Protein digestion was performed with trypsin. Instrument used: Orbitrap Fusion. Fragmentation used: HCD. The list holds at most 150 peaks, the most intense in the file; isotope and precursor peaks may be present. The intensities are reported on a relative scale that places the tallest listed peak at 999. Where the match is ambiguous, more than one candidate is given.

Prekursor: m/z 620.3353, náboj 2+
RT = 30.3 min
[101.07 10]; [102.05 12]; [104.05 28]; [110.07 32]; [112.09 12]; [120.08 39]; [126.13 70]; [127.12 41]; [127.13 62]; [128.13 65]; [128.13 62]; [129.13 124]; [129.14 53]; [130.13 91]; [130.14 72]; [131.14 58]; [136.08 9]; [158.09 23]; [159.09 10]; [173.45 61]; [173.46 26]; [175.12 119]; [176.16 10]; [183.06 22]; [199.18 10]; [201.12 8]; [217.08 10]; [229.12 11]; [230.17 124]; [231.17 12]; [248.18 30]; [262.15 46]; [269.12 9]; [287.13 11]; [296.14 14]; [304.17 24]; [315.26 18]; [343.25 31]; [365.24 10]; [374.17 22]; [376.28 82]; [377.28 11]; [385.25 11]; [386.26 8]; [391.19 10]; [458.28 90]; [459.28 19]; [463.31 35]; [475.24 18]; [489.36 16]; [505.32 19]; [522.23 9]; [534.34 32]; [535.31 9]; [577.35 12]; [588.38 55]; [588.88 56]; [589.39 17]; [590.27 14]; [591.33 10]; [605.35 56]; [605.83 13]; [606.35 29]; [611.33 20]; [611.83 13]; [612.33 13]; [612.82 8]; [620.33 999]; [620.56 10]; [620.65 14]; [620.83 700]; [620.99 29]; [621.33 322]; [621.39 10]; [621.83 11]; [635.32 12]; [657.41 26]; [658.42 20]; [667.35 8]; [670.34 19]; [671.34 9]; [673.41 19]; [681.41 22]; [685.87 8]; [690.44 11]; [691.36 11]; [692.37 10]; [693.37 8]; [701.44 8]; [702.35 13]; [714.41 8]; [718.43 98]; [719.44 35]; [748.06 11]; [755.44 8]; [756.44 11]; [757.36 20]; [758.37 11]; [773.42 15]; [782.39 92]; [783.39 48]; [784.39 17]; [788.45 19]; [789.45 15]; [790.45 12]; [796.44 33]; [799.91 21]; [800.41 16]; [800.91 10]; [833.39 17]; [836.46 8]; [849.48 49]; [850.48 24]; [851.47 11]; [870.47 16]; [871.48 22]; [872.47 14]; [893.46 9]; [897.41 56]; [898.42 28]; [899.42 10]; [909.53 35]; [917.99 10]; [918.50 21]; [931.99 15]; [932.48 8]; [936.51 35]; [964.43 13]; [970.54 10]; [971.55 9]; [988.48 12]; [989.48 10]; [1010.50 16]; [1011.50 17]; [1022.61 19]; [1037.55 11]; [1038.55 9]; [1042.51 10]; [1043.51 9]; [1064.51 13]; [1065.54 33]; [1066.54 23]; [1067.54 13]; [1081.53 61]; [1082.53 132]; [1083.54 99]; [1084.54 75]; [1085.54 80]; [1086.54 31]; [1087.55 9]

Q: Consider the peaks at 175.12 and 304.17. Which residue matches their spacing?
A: The two peaks differ by 129.05; this matches glutamate (E), residue mass 129.04.

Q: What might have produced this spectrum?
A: [TMT6plex]-IDFLMSER [99%]

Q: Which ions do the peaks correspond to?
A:
imm. E	102.05
imm. M	104.05
imm. R-NH3	112.09
imm. F	120.08
tag reporter	126.13
tag reporter	127.12
tag reporter	127.13
tag reporter	128.13
tag reporter	128.13
tag reporter	129.13
tag reporter	129.14
tag reporter	130.13
tag reporter	130.14
tag reporter	131.14
y1-NH3	158.09
y1	175.12
whole tag	230.17
whole tag isotope	231.17
y2-NH3	287.13
y2	304.17
a1	315.26
b1	343.25
y3-NH3	374.17
y3	391.19
b2	458.28
b2 isotope	459.28
y4	522.23
a3	577.35
b3	605.35
b3 isotope	606.35
precursor-H2O²⁺	611.33
precursor-H2O²⁺ isotope	611.83
precursor-H2O²⁺ 2nd isotope	612.33
precursor²⁺	620.33
precursor²⁺ isotope	620.83
precursor²⁺ 2nd isotope	621.33
precursor²⁺ 3rd isotope	621.83
y5	635.32
a4	690.44
b4	718.43
b4 isotope	719.44
y6	782.39
y6 isotope	783.39
b5	849.48
b5 isotope	850.48
y7	897.41
y7 isotope	898.42
y7 2nd isotope	899.42
b6-H2O	918.50
b6	936.51
a7	1037.55
a7 isotope	1038.55
b7	1065.54
b7 isotope	1066.54
b7 2nd isotope	1067.54

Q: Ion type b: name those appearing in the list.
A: b1, b2, b3, b4, b5, b6 and b7.